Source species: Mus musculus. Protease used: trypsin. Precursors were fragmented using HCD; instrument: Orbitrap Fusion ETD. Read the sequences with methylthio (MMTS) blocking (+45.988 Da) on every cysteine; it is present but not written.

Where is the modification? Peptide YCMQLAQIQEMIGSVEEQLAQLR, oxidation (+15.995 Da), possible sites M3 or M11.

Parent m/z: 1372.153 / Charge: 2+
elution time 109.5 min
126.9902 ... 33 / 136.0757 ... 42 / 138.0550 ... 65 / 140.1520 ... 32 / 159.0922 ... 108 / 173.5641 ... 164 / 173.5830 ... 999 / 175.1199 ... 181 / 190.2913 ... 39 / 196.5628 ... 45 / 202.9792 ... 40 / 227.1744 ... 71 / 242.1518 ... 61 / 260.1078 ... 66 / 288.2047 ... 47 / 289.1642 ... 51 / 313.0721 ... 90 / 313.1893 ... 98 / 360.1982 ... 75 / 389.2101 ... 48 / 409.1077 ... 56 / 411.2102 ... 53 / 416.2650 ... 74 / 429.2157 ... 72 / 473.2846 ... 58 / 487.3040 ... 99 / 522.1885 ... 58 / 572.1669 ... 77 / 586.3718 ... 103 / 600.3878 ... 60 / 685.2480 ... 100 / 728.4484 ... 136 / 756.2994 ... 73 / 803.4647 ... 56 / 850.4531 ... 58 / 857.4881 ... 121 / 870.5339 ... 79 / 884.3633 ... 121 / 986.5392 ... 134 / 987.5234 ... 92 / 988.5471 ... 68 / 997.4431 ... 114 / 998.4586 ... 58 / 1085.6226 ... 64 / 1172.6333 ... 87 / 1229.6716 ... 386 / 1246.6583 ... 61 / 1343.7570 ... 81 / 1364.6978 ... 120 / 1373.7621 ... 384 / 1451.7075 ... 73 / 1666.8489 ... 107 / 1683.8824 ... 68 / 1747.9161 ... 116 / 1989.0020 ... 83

Fits M11, not M3: b5 at 685.2480, b7 at 884.3633 and b8 at 997.4431. M11 is the modified position, so the peptide reads YCMQLAQIQEM(ox)IGSVEEQLAQLR.

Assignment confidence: 99%
Assignments:
y1	175.1199
y2	288.2047
y3	416.2650
y4	487.3040
y5	600.3878
y6	728.4484
y7	857.4881
y8	986.5392
y9	1085.6226
y10	1172.6333
y11	1229.6716
b2	313.0721
b4	572.1669
b5	685.2480
b6	756.2994
b7	884.3633
b8	997.4431
int QLA	313.1893
int CMQ	409.1077
int CMQL	522.1885
Y immonium	136.0757